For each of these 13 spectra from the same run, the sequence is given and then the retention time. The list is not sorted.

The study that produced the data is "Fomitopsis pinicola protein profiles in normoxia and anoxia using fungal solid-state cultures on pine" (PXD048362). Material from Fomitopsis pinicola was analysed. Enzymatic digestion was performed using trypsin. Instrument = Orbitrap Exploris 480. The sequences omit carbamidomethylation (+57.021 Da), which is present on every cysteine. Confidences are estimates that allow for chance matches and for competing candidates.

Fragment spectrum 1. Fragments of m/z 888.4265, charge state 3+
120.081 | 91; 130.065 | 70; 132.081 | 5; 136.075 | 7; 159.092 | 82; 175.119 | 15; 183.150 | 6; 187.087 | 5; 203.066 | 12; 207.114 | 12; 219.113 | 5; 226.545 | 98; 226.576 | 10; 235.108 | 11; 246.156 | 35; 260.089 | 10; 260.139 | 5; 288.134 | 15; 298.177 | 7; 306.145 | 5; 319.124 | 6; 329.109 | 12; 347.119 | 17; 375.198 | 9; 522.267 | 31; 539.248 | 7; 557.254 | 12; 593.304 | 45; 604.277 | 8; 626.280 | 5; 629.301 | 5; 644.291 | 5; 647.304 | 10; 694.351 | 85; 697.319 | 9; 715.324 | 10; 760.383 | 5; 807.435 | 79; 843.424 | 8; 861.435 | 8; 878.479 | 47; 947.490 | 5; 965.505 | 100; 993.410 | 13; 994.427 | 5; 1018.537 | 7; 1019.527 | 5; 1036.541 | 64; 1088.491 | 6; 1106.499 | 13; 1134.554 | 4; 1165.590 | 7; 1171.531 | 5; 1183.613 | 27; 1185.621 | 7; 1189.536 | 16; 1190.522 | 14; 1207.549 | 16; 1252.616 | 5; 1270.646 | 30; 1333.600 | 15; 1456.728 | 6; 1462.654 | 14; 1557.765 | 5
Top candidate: SDGSPLSAYDLTWSFASALTAFEAR [99%]
Identified fragments:
120.081 | 91 imm F; 130.065 | 70 n/a; 132.081 | 5 n/a; 136.075 | 7 imm Y; 159.092 | 82 imm W; 175.119 | 15 y1; 183.150 | 6 n/a; 187.087 | 5 n/a; 203.066 | 12 b2; 207.114 | 12 AY-28 internal; 219.113 | 5 FA internal; 226.545 | 98 n/a; 226.576 | 10 n/a; 235.108 | 11 AY internal; 246.156 | 35 y2; 260.089 | 10 b3; 260.139 | 5 TW-28 internal; 288.134 | 15 TW internal; 298.177 | 7 SPL internal; 306.145 | 5 SFA internal; 319.124 | 6 a4; 329.109 | 12 b4-18; 347.119 | 17 b4; 375.198 | 9 y3; 522.267 | 31 y4; 539.248 | 7 b6-18; 557.254 | 12 b6; 593.304 | 45 y5; 604.277 | 8 n/a; 626.280 | 5 b7-18; 629.301 | 5 n/a; 644.291 | 5 b7; 647.304 | 10 PLSAYD internal; 694.351 | 85 y6; 697.319 | 9 b8-18; 715.324 | 10 b8; 760.383 | 5 n/a; 807.435 | 79 y7; 843.424 | 8 n/a; 861.435 | 8 n/a; 878.479 | 47 y8; 947.490 | 5 y9-18; 965.505 | 100 y9; 993.410 | 13 b10; 994.427 | 5 n/a; 1018.537 | 7 y10-18; 1019.527 | 5 y10-17; 1036.541 | 64 y10; 1088.491 | 6 b11-18; 1106.499 | 13 b11; 1134.554 | 4 n/a; 1165.590 | 7 y11-18; 1171.531 | 5 n/a; 1183.613 | 27 y11; 1185.621 | 7 n/a; 1189.536 | 16 b12-18; 1190.522 | 14 n/a; 1207.549 | 16 b12; 1252.616 | 5 n/a; 1270.646 | 30 y12; 1333.600 | 15 n/a; 1456.728 | 6 y13; 1462.654 | 14 b14-18; 1557.765 | 5 y14
Retention time: 99.2 min

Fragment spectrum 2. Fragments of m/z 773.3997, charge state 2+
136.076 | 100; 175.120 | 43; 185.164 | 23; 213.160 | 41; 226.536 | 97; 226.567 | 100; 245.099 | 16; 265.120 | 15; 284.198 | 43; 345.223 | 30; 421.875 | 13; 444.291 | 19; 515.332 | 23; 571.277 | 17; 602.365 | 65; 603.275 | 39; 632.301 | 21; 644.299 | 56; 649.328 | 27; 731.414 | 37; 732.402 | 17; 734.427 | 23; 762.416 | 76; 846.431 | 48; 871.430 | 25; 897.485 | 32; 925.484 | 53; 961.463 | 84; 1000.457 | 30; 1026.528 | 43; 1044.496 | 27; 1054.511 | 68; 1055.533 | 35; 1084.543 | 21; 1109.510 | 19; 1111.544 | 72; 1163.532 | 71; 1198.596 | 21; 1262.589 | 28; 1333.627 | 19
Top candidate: VLAVYENLPEEGGR [99%]
Identified fragments:
136.076 | 100 imm Y; 175.120 | 43 y1; 185.164 | 23 a2; 213.160 | 41 b2; 226.536 | 97 n/a; 226.567 | 100 n/a; 245.099 | 16 n/a; 265.120 | 15 n/a; 284.198 | 43 b3; 345.223 | 30 n/a; 421.875 | 13 n/a; 444.291 | 19 n/a; 515.332 | 23 n/a; 571.277 | 17 n/a; 602.365 | 65 n/a; 603.275 | 39 n/a; 632.301 | 21 n/a; 644.299 | 56 y6; 649.328 | 27 n/a; 731.414 | 37 n/a; 732.402 | 17 n/a; 734.427 | 23 n/a; 762.416 | 76 n/a; 846.431 | 48 n/a; 871.430 | 25 y8; 897.485 | 32 n/a; 925.484 | 53 n/a; 961.463 | 84 n/a; 1000.457 | 30 y9; 1026.528 | 43 n/a; 1044.496 | 27 n/a; 1054.511 | 68 n/a; 1055.533 | 35 n/a; 1084.543 | 21 n/a; 1109.510 | 19 n/a; 1111.544 | 72 n/a; 1163.532 | 71 y10; 1198.596 | 21 n/a; 1262.589 | 28 y11; 1333.627 | 19 y12
Further peaks fit a co-eluting peptide: YRVETLYEGPM[Oxidation]DDESAVGIR (3+), giving y3 = 345.22, y4 = 444.29, y5 = 515.33, y6 = 602.37, b5 = 649.33, b6 = 762.42, y8 = 846.43, y9 = 961.46, b9 = 1111.54
Retention time: 57.2 min

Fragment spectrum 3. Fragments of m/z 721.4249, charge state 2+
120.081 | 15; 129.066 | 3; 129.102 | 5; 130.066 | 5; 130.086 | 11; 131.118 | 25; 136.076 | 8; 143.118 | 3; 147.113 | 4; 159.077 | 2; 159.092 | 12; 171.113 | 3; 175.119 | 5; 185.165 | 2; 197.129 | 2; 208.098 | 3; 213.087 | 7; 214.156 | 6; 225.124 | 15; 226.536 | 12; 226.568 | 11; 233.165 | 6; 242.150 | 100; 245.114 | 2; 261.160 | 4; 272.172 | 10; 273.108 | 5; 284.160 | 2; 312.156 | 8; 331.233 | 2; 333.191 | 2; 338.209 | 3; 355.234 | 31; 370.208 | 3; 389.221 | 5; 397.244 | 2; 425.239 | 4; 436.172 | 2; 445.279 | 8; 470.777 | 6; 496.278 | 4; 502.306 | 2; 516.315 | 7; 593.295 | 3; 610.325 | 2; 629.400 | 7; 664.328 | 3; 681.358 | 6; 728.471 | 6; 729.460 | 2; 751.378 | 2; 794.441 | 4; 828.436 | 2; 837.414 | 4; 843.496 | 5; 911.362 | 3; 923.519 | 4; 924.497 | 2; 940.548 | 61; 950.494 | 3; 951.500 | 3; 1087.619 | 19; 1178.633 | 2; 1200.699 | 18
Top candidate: LQLFPDVLANALK [99%]
Identified fragments:
120.081 | 15 imm F; 129.066 | 3 n/a; 129.102 | 5 y1-18; 130.066 | 5 n/a; 130.086 | 11 y1-17; 131.118 | 25 n/a; 136.076 | 8 n/a; 143.118 | 3 n/a; 147.113 | 4 y1; 159.077 | 2 n/a; 159.092 | 12 n/a; 171.113 | 3 n/a; 175.119 | 5 n/a; 185.165 | 2 n/a; 197.129 | 2 n/a; 208.098 | 3 n/a; 213.087 | 7 PD internal; 214.156 | 6 a2; 225.124 | 15 b2-17; 226.536 | 12 n/a; 226.568 | 11 n/a; 233.165 | 6 LF-28 internal; 242.150 | 100 b2; 245.114 | 2 n/a; 261.160 | 4 LF internal; 272.172 | 10 n/a; 273.108 | 5 n/a; 284.160 | 2 n/a; 312.156 | 8 PDV internal; 331.233 | 2 y3; 333.191 | 2 n/a; 338.209 | 3 b3-17; 355.234 | 31 b3; 370.208 | 3 LANA internal; 389.221 | 5 QLF internal; 397.244 | 2 n/a; 425.239 | 4 PDVL internal; 436.172 | 2 n/a; 445.279 | 8 y4; 470.777 | 6 y9(2+); 496.278 | 4 PDVLA internal; 502.306 | 2 b4; 516.315 | 7 y5; 593.295 | 3 n/a; 610.325 | 2 PDVLAN internal; 629.400 | 7 y6; 664.328 | 3 n/a; 681.358 | 6 n/a; 728.471 | 6 y7; 729.460 | 2 n/a; 751.378 | 2 n/a; 794.441 | 4 n/a; 828.436 | 2 n/a; 837.414 | 4 n/a; 843.496 | 5 y8; 911.362 | 3 n/a; 923.519 | 4 y9-17; 924.497 | 2 n/a; 940.548 | 61 y9; 950.494 | 3 n/a; 951.500 | 3 n/a; 1087.619 | 19 y10; 1178.633 | 2 n/a; 1200.699 | 18 y11
Retention time: 98.3 min

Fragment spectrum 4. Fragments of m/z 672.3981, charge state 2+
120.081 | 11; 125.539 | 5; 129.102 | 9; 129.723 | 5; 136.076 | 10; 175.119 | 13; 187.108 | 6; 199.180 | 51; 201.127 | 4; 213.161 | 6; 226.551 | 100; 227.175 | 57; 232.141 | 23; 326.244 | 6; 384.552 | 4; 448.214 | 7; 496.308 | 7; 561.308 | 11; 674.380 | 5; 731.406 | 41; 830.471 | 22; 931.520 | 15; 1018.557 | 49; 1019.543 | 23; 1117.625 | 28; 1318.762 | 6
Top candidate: LLVSTVGLITDGR [99%]
Identified fragments:
120.081 | 11 n/a; 125.539 | 5 n/a; 129.102 | 9 n/a; 129.723 | 5 n/a; 136.076 | 10 n/a; 175.119 | 13 y1; 187.108 | 6 VS internal; 199.180 | 51 a2; 201.127 | 4 n/a; 213.161 | 6 LV internal; 226.551 | 100 n/a; 227.175 | 57 b2; 232.141 | 23 y2; 326.244 | 6 b3; 384.552 | 4 n/a; 448.214 | 7 y4; 496.308 | 7 b5-18; 561.308 | 11 n/a; 674.380 | 5 y6; 731.406 | 41 y7; 830.471 | 22 y8; 931.520 | 15 y9; 1018.557 | 49 y10; 1019.543 | 23 n/a; 1117.625 | 28 y11; 1318.762 | 6 n/a
Retention time: 73.4 min

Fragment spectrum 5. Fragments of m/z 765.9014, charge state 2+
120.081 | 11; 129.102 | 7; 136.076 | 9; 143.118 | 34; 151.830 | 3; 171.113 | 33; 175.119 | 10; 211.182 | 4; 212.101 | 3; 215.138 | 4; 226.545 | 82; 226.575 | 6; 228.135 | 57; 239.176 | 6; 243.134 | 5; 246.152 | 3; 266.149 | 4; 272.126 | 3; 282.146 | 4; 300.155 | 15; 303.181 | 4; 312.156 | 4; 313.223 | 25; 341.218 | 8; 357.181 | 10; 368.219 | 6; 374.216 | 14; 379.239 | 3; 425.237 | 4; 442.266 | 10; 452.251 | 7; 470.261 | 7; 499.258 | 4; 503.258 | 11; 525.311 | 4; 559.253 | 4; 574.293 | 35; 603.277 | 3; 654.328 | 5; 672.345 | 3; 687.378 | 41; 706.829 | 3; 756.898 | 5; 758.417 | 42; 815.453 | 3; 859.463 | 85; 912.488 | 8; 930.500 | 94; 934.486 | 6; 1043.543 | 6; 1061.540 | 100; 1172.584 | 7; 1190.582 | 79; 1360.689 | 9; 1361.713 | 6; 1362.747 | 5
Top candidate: GLGLEMATALAEAGAR [99%]
Identified fragments:
120.081 | 11 n/a; 129.102 | 7 n/a; 136.076 | 9 n/a; 143.118 | 34 a2; 151.830 | 3 n/a; 171.113 | 33 b2; 175.119 | 10 y1; 211.182 | 4 n/a; 212.101 | 3 n/a; 215.138 | 4 LE-28 internal; 226.545 | 82 n/a; 226.575 | 6 n/a; 228.135 | 57 b3; 239.176 | 6 n/a; 243.134 | 5 LE internal; 246.152 | 3 n/a; 266.149 | 4 n/a; 272.126 | 3 AEA internal; 282.146 | 4 GLE-18 internal; 300.155 | 15 GLE internal; 303.181 | 4 y3; 312.156 | 4 n/a; 313.223 | 25 a4; 341.218 | 8 b4; 357.181 | 10 n/a; 368.219 | 6 n/a; 374.216 | 14 y4; 379.239 | 3 n/a; 425.237 | 4 n/a; 442.266 | 10 a5; 452.251 | 7 b5-18; 470.261 | 7 b5; 499.258 | 4 n/a; 503.258 | 11 y5; 525.311 | 4 n/a; 559.253 | 4 n/a; 574.293 | 35 y6; 603.277 | 3 n/a; 654.328 | 5 b7-18; 672.345 | 3 b7; 687.378 | 41 y7; 706.829 | 3 n/a; 756.898 | 5 parent-18(2+); 758.417 | 42 y8; 815.453 | 3 n/a; 859.463 | 85 y9; 912.488 | 8 y10-18; 930.500 | 94 y10; 934.486 | 6 n/a; 1043.543 | 6 n/a; 1061.540 | 100 y11; 1172.584 | 7 n/a; 1190.582 | 79 y12; 1360.689 | 9 y14; 1361.713 | 6 n/a; 1362.747 | 5 n/a
Retention time: 85.1 min

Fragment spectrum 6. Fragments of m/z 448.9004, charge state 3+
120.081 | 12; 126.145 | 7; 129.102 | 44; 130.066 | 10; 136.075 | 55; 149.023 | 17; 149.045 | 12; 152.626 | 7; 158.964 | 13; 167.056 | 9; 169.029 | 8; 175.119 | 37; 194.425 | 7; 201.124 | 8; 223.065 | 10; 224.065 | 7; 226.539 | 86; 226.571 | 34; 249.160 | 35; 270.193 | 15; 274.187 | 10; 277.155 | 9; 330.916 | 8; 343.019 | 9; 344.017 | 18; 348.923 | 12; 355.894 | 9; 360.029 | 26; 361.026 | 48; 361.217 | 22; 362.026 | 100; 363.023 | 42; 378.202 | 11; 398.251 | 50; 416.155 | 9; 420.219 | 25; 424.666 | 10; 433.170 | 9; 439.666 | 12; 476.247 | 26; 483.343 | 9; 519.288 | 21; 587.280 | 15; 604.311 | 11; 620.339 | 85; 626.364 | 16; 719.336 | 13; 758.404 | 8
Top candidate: RLQLDDQDSVR [99%]
Identified fragments:
120.081 | 12 n/a; 126.145 | 7 n/a; 129.102 | 44 n/a; 130.066 | 10 n/a; 136.075 | 55 n/a; 149.023 | 17 n/a; 149.045 | 12 n/a; 152.626 | 7 n/a; 158.964 | 13 n/a; 167.056 | 9 n/a; 169.029 | 8 n/a; 175.119 | 37 y1; 194.425 | 7 n/a; 201.124 | 8 n/a; 223.065 | 10 n/a; 224.065 | 7 n/a; 226.539 | 86 n/a; 226.571 | 34 n/a; 249.160 | 35 n/a; 270.193 | 15 b2; 274.187 | 10 y2; 277.155 | 9 n/a; 330.916 | 8 n/a; 343.019 | 9 n/a; 344.017 | 18 n/a; 348.923 | 12 n/a; 355.894 | 9 n/a; 360.029 | 26 n/a; 361.026 | 48 n/a; 361.217 | 22 y3; 362.026 | 100 n/a; 363.023 | 42 n/a; 378.202 | 11 n/a; 398.251 | 50 b3; 416.155 | 9 n/a; 420.219 | 25 n/a; 424.666 | 10 n/a; 433.170 | 9 n/a; 439.666 | 12 n/a; 476.247 | 26 y4; 483.343 | 9 n/a; 519.288 | 21 n/a; 587.280 | 15 y5-17; 604.311 | 11 y5; 620.339 | 85 n/a; 626.364 | 16 b5; 719.336 | 13 y6; 758.404 | 8 n/a
Retention time: 23.1 min

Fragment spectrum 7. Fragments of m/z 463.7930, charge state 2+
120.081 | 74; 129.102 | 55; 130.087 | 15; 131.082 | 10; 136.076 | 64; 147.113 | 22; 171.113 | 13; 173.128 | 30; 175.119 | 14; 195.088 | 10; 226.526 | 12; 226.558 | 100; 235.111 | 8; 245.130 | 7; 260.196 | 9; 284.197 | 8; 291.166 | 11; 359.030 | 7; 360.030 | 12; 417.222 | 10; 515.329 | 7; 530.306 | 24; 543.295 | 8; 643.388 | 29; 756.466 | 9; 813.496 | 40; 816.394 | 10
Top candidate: IGLLIQNR [99%]
Identified fragments:
120.081 | 74 n/a; 129.102 | 55 n/a; 130.087 | 15 n/a; 131.082 | 10 n/a; 136.076 | 64 n/a; 147.113 | 22 n/a; 171.113 | 13 b2; 173.128 | 30 n/a; 175.119 | 14 y1; 195.088 | 10 n/a; 226.526 | 12 n/a; 226.558 | 100 n/a; 235.111 | 8 n/a; 245.130 | 7 n/a; 260.196 | 9 n/a; 284.197 | 8 b3; 291.166 | 11 n/a; 359.030 | 7 n/a; 360.030 | 12 n/a; 417.222 | 10 y3; 515.329 | 7 n/a; 530.306 | 24 y4; 543.295 | 8 n/a; 643.388 | 29 y5; 756.466 | 9 y6; 813.496 | 40 y7; 816.394 | 10 n/a
Retention time: 47.6 min

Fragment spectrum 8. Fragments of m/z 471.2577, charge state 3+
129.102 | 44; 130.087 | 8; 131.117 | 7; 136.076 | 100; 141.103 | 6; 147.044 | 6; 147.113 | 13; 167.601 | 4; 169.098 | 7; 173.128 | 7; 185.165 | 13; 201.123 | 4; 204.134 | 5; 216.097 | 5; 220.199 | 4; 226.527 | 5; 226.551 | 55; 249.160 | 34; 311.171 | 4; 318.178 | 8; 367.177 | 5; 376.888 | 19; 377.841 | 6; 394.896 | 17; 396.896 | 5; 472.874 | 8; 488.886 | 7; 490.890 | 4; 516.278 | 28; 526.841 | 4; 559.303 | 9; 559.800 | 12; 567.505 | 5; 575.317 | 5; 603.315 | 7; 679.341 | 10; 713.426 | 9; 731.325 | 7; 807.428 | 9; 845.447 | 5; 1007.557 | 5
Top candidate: YLQSIKYPTNGK [99%]
Identified fragments:
129.102 | 44 y1-18; 130.087 | 8 y1-17; 131.117 | 7 n/a; 136.076 | 100 imm Y; 141.103 | 6 n/a; 147.044 | 6 n/a; 147.113 | 13 y1; 167.601 | 4 n/a; 169.098 | 7 n/a; 173.128 | 7 SI-28 internal; 185.165 | 13 n/a; 201.123 | 4 SI internal; 204.134 | 5 y2; 216.097 | 5 QS internal; 220.199 | 4 n/a; 226.527 | 5 n/a; 226.551 | 55 n/a; 249.160 | 34 a2; 311.171 | 4 n/a; 318.178 | 8 y3; 367.177 | 5 n/a; 376.888 | 19 n/a; 377.841 | 6 n/a; 394.896 | 17 n/a; 396.896 | 5 n/a; 472.874 | 8 n/a; 488.886 | 7 n/a; 490.890 | 4 n/a; 516.278 | 28 y5; 526.841 | 4 n/a; 559.303 | 9 y10-18(2+); 559.800 | 12 y10-17(2+); 567.505 | 5 n/a; 575.317 | 5 n/a; 603.315 | 7 n/a; 679.341 | 10 y6; 713.426 | 9 n/a; 731.325 | 7 n/a; 807.428 | 9 n/a; 845.447 | 5 n/a; 1007.557 | 5 y9
Retention time: 28.0 min

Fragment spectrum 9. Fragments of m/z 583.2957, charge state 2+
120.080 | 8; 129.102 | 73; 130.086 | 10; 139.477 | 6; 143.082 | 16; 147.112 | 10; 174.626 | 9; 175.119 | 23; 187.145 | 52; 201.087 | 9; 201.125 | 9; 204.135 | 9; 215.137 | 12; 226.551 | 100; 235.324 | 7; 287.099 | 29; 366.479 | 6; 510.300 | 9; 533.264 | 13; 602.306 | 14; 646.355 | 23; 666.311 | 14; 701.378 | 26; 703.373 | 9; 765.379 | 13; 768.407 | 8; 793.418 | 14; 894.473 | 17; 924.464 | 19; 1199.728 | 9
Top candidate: AAETFLTQER [99%]
Identified fragments:
120.080 | 8 imm F; 129.102 | 73 n/a; 130.086 | 10 n/a; 139.477 | 6 n/a; 143.082 | 16 b2; 147.112 | 10 n/a; 174.626 | 9 n/a; 175.119 | 23 y1; 187.145 | 52 n/a; 201.087 | 9 n/a; 201.125 | 9 n/a; 204.135 | 9 n/a; 215.137 | 12 n/a; 226.551 | 100 n/a; 235.324 | 7 n/a; 287.099 | 29 n/a; 366.479 | 6 n/a; 510.300 | 9 n/a; 533.264 | 13 y4; 602.306 | 14 n/a; 646.355 | 23 y5; 666.311 | 14 n/a; 701.378 | 26 n/a; 703.373 | 9 n/a; 765.379 | 13 n/a; 768.407 | 8 n/a; 793.418 | 14 y6; 894.473 | 17 y7; 924.464 | 19 n/a; 1199.728 | 9 n/a
Retention time: 36.6 min

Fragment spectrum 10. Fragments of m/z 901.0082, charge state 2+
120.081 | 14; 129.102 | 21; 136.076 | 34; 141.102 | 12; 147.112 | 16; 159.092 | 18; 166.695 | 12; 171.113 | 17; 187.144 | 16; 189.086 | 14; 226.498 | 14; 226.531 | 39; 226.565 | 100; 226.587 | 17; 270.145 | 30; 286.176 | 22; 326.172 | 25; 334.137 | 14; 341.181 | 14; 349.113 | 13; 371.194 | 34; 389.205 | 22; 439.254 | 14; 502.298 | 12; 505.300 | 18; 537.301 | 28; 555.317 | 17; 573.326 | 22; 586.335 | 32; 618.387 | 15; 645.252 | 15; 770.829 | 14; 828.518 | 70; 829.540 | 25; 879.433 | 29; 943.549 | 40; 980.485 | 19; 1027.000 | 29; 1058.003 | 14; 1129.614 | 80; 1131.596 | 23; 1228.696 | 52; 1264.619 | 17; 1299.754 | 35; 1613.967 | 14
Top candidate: STVTLAVWDPILASSIK [99%]
Identified fragments:
120.081 | 14 n/a; 129.102 | 21 y1-18; 136.076 | 34 n/a; 141.102 | 12 n/a; 147.112 | 16 y1; 159.092 | 18 imm W; 166.695 | 12 n/a; 171.113 | 17 AV internal; 187.144 | 16 n/a; 189.086 | 14 b2; 226.498 | 14 n/a; 226.531 | 39 n/a; 226.565 | 100 n/a; 226.587 | 17 n/a; 270.145 | 30 b3-18; 286.176 | 22 TLA internal; 326.172 | 25 DPI internal; 334.137 | 14 n/a; 341.181 | 14 n/a; 349.113 | 13 n/a; 371.194 | 34 b4-18; 389.205 | 22 b4; 439.254 | 14 DPIL internal; 502.298 | 12 n/a; 505.300 | 18 y5; 537.301 | 28 n/a; 555.317 | 17 b6-18; 573.326 | 22 b6; 586.335 | 32 n/a; 618.387 | 15 y6; 645.252 | 15 n/a; 770.829 | 14 n/a; 828.518 | 70 y8; 829.540 | 25 n/a; 879.433 | 29 n/a; 943.549 | 40 y9; 980.485 | 19 n/a; 1027.000 | 29 n/a; 1058.003 | 14 n/a; 1129.614 | 80 y10; 1131.596 | 23 n/a; 1228.696 | 52 y11; 1264.619 | 17 n/a; 1299.754 | 35 y12; 1613.967 | 14 n/a
Retention time: 97.2 min

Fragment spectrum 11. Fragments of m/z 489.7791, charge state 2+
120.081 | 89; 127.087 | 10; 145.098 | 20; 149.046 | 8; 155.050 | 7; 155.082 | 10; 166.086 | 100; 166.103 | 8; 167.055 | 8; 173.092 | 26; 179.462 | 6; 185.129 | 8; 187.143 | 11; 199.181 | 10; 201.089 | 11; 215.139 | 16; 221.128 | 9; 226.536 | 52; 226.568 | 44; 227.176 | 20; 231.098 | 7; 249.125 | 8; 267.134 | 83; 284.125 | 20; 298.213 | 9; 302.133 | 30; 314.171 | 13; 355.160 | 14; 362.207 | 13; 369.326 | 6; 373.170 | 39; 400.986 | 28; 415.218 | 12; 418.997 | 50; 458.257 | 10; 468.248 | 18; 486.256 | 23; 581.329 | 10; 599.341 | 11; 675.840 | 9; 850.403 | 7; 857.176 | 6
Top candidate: ATEAILLTF [99%]
Identified fragments:
120.081 | 89 imm F; 127.087 | 10 n/a; 145.098 | 20 a2; 149.046 | 8 n/a; 155.050 | 7 n/a; 155.082 | 10 b2-18; 166.086 | 100 y1; 166.103 | 8 n/a; 167.055 | 8 n/a; 173.092 | 26 b2; 179.462 | 6 n/a; 185.129 | 8 AI internal; 187.143 | 11 LT-28 internal; 199.181 | 10 IL-28 internal; 201.089 | 11 EA internal; 215.139 | 16 LT internal; 221.128 | 9 n/a; 226.536 | 52 n/a; 226.568 | 44 n/a; 227.176 | 20 IL internal; 231.098 | 7 TE internal; 249.125 | 8 y2-18; 267.134 | 83 y2; 284.125 | 20 b3-18; 298.213 | 9 AIL internal; 302.133 | 30 b3; 314.171 | 13 EAI internal; 355.160 | 14 b4-18; 362.207 | 13 y3-18; 369.326 | 6 n/a; 373.170 | 39 b4; 400.986 | 28 n/a; 415.218 | 12 TEAI internal; 418.997 | 50 n/a; 458.257 | 10 n/a; 468.248 | 18 b5-18; 486.256 | 23 b5; 581.329 | 10 b6-18; 599.341 | 11 b6; 675.840 | 9 n/a; 850.403 | 7 n/a; 857.176 | 6 n/a
Retention time: 97.8 min

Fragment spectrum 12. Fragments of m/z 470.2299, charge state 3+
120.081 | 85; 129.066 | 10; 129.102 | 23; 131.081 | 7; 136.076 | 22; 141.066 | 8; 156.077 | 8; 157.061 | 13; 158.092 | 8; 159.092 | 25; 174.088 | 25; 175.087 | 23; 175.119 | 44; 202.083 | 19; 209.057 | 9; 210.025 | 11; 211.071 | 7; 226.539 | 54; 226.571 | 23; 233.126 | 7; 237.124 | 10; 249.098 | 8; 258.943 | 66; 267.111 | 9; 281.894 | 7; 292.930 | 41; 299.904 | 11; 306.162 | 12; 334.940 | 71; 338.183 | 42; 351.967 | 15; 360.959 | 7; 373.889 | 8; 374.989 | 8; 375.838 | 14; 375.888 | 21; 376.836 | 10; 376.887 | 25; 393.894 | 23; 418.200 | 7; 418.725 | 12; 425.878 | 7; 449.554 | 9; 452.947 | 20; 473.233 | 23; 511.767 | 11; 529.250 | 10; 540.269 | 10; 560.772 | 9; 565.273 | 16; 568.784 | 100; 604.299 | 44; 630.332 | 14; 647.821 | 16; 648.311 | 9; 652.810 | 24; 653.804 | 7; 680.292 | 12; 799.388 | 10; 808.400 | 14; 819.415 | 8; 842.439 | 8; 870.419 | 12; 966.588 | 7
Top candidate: NSAGGWNRVEYR [99%]
Identified fragments:
120.081 | 85 n/a; 129.066 | 10 n/a; 129.102 | 23 n/a; 131.081 | 7 n/a; 136.076 | 22 imm Y; 141.066 | 8 n/a; 156.077 | 8 n/a; 157.061 | 13 n/a; 158.092 | 8 y1-17; 159.092 | 25 imm W; 174.088 | 25 a2; 175.087 | 23 n/a; 175.119 | 44 y1; 202.083 | 19 b2; 209.057 | 9 n/a; 210.025 | 11 n/a; 211.071 | 7 n/a; 226.539 | 54 n/a; 226.571 | 23 n/a; 233.126 | 7 n/a; 237.124 | 10 n/a; 249.098 | 8 n/a; 258.943 | 66 n/a; 267.111 | 9 n/a; 281.894 | 7 n/a; 292.930 | 41 n/a; 299.904 | 11 n/a; 306.162 | 12 n/a; 334.940 | 71 n/a; 338.183 | 42 y2; 351.967 | 15 n/a; 360.959 | 7 n/a; 373.889 | 8 n/a; 374.989 | 8 n/a; 375.838 | 14 n/a; 375.888 | 21 n/a; 376.836 | 10 n/a; 376.887 | 25 n/a; 393.894 | 23 n/a; 418.200 | 7 n/a; 418.725 | 12 y6(2+); 425.878 | 7 n/a; 449.554 | 9 n/a; 452.947 | 20 n/a; 473.233 | 23 n/a; 511.767 | 11 y7(2+); 529.250 | 10 n/a; 540.269 | 10 y8(2+); 560.772 | 9 n/a; 565.273 | 16 n/a; 568.784 | 100 y9(2+); 604.299 | 44 y10(2+); 630.332 | 14 n/a; 647.821 | 16 y11(2+); 648.311 | 9 n/a; 652.810 | 24 n/a; 653.804 | 7 n/a; 680.292 | 12 n/a; 799.388 | 10 n/a; 808.400 | 14 n/a; 819.415 | 8 y6-17; 842.439 | 8 n/a; 870.419 | 12 n/a; 966.588 | 7 n/a
Retention time: 24.5 min

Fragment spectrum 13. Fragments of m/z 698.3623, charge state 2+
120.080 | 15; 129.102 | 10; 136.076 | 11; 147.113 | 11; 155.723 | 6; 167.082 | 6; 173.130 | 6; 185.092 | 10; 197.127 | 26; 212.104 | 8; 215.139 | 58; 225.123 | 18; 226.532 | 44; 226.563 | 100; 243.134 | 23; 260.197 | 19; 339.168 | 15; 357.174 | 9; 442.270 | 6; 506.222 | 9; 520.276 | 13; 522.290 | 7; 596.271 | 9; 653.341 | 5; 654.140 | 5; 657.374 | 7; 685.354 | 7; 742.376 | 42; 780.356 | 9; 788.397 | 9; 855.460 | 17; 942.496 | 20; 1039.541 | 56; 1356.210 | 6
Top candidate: ELNPSIGYFDLK [99%]
Identified fragments:
120.080 | 15 imm F; 129.102 | 10 y1-18; 136.076 | 11 imm Y; 147.113 | 11 y1; 155.723 | 6 n/a; 167.082 | 6 PS-18 internal; 173.130 | 6 n/a; 185.092 | 10 PS internal; 197.127 | 26 n/a; 212.104 | 8 NP internal; 215.139 | 58 a2; 225.123 | 18 b2-18; 226.532 | 44 n/a; 226.563 | 100 n/a; 243.134 | 23 b2; 260.197 | 19 y2; 339.168 | 15 b3-18; 357.174 | 9 b3; 442.270 | 6 n/a; 506.222 | 9 n/a; 520.276 | 13 y9(2+); 522.290 | 7 y4; 596.271 | 9 n/a; 653.341 | 5 n/a; 654.140 | 5 n/a; 657.374 | 7 n/a; 685.354 | 7 y5; 742.376 | 42 y6; 780.356 | 9 n/a; 788.397 | 9 n/a; 855.460 | 17 y7; 942.496 | 20 y8; 1039.541 | 56 y9; 1356.210 | 6 n/a
Retention time: 76.3 min